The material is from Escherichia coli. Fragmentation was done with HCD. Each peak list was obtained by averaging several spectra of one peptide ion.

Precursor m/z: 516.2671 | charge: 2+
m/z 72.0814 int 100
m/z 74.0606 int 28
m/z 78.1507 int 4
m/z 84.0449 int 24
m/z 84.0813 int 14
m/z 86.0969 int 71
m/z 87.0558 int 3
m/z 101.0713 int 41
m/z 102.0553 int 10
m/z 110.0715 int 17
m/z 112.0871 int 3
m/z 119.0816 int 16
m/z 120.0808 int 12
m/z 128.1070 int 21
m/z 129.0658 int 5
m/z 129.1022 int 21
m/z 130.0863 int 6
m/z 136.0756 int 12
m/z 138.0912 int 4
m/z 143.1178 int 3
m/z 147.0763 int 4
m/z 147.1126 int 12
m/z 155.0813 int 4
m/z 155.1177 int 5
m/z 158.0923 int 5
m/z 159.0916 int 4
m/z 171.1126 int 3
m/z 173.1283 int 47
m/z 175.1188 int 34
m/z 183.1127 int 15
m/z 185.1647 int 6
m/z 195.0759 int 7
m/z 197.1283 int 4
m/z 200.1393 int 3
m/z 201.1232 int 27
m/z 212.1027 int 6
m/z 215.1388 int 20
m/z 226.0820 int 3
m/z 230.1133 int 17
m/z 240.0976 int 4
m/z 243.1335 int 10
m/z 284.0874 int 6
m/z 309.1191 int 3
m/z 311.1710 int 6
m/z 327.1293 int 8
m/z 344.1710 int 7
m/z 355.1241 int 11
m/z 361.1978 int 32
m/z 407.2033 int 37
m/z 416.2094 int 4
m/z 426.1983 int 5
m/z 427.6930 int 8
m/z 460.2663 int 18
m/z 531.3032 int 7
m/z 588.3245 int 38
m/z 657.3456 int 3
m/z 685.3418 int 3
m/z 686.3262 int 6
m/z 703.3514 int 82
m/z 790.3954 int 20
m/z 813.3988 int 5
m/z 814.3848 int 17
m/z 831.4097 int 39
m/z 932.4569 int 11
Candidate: VTQN[Deamidated]GAVWR, probability 0.99
Calculated mass: 1030.5196 Da
Organism: Escherichia coli
Matched peaks: imm V = 72.08, imm T = 74.06, imm Q-NH3 = 84.04, imm Q = 101.07, imm R-NH3 = 112.09, GA internal = 129.07, AV-CO internal = 143.12, y1-NH3 = 158.09, imm W = 159.09, AV internal = 171.11, a2 = 173.13, y1 = 175.12, b2-H2O = 183.11, b2 = 201.12, TQ-H2O internal = 212.10, TQ internal = 230.11, b3-H2O = 311.17, y2-NH3 = 344.17, y2 = 361.20, y7^2+ = 416.21, b4-H2O = 426.20, y3 = 460.27, y4 = 531.30, y5 = 588.32, y6-NH3 = 686.33, y6 = 703.35, y7-NH3 = 814.38, y7 = 831.41, y8 = 932.46